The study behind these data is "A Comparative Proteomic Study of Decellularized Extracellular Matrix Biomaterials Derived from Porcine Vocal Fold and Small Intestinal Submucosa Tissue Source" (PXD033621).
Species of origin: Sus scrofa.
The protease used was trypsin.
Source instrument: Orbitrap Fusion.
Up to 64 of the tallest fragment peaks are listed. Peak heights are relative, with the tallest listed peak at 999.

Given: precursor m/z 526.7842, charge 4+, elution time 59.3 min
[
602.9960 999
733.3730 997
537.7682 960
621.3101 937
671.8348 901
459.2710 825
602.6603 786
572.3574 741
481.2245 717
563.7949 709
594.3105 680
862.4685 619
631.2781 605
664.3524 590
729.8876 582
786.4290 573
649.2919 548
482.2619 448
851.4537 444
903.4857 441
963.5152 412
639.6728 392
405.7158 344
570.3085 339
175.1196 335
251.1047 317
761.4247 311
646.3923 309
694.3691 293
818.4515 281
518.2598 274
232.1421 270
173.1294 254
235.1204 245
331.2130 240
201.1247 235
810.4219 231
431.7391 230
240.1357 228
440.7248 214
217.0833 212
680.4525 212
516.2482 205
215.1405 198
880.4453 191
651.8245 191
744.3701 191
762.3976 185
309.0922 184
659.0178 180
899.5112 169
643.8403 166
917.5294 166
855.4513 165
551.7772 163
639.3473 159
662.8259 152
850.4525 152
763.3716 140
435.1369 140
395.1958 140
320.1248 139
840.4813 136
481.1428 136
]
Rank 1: LGQPHLATVIIGDRDEVDR [0.99]
PTMs: none
Elemental formula: C90H150N28O30
Calculated mass: 2103.1073 Da
Mass error: +0.2 ppm
Bond coverage: 13 of 18
Precursor neutral mass: 2103.108 Da
Order not fixed by the main ion series: G2-Q3, G12-D13, R14-D15, E16-D18
Fragment assignments:
y_1 175.1196
y_6 2+ 395.1958
b_9 2+ 459.2710
y_8 2+ 481.2245
y_4 518.2598
y_9 2+ 537.7682
y_15 3+ 570.3085
b_11 2+ 572.3574
y_10 2+ 594.3105
y_16 3+ 602.6603
y_16 3+ M+1 602.9960
y_11 2+ 643.8403
y_18 3+ 664.3524
y_12 2+ 694.3691
y_13 2+ 729.8876
y_14 2+ 786.4290
b_8 818.4515
b_9-H2O 899.5112
y_16 2+ 903.4857
b_9 917.5294